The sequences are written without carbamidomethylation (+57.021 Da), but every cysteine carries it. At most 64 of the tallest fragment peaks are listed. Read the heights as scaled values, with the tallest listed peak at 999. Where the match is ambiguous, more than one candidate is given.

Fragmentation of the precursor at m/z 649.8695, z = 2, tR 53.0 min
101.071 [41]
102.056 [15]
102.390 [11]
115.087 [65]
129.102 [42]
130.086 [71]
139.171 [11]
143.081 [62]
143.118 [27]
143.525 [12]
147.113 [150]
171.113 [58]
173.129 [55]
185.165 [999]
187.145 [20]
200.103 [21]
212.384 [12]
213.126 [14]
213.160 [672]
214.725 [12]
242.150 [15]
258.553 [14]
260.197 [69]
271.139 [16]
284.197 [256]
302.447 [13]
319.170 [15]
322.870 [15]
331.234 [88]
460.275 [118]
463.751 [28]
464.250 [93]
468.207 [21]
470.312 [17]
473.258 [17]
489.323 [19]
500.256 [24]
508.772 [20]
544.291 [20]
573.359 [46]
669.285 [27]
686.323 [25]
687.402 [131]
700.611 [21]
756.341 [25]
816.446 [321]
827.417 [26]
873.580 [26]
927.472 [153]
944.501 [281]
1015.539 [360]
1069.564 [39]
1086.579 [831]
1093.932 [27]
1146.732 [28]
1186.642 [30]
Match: LVAAQENLEAIK
Estimated confidence: very high
PTMs: none | Chemical formula: C57H99N15O19 | Precursor mass error: +0.2 ppm | Intensity explained: 87% | Backbone bonds with an ion: 10 of 11 | Source protein: Male fertility factor kl5 (kl-5, Q5LJN5) | Location: 784-795 | Taxon: Drosophila melanogaster | Precursor neutral mass: 1297.724 Da | Order not fixed by the main ion series: L1-V2
Fragment annotation:
m/z 101.071: imm(Q)
m/z 102.056: imm(E)
m/z 115.087: internal AA-CO
m/z 129.102: y1-H2O
m/z 130.086: y1-NH3
m/z 143.081: internal AA
m/z 143.118: internal VA-CO
m/z 147.113: y1
m/z 171.113: internal VA
m/z 185.165: a2
m/z 200.103: internal AQ
m/z 213.160: b2
m/z 242.150: internal VAA
m/z 260.197: y2
m/z 271.139: internal AAQ
m/z 284.197: b3
m/z 331.234: y3
m/z 460.275: y4
m/z 463.751: y8-H2O^2
m/z 573.359: y5
m/z 687.402: y6
m/z 816.446: y7
m/z 927.472: y8-NH3
m/z 944.501: y8
m/z 1015.539: y9
m/z 1086.579: y10

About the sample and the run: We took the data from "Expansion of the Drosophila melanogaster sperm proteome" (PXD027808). The analysed material came from Drosophila melanogaster. Digestion of the proteins employed trypsin. Tandem mass spectra were obtained on Q Exactive.